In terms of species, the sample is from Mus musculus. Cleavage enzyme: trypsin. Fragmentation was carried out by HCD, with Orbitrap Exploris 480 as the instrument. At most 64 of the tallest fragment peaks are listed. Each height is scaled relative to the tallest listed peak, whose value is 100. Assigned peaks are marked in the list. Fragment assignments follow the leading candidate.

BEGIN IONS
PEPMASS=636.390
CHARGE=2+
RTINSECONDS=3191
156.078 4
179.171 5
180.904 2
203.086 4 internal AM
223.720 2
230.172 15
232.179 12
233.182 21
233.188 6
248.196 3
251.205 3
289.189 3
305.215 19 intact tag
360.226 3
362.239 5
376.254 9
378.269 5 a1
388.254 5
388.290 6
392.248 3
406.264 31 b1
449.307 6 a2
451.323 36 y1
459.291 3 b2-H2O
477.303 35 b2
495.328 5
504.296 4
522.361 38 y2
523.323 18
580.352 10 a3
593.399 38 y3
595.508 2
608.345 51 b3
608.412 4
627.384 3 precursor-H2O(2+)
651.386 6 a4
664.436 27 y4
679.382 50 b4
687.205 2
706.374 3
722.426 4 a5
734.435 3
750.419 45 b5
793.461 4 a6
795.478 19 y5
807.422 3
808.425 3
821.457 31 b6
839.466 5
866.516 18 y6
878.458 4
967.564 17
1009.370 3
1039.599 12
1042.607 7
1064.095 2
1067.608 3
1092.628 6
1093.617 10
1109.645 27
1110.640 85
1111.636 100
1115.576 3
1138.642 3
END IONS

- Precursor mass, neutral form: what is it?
  Applying (m/z − 1.00728) × 2 yields 1270.765 Da.

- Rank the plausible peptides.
  [+304.2071]-TAMAAAK[+304.2071] (0.99)

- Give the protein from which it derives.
  Large ribosomal subunit protein eL24 (Rpl24, Q8BP67), residues 125 to 131.

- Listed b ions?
  b1, b2, b3, b4, b5 and b6.

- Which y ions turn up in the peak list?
  y1, y2, y3, y4, y5 and y6.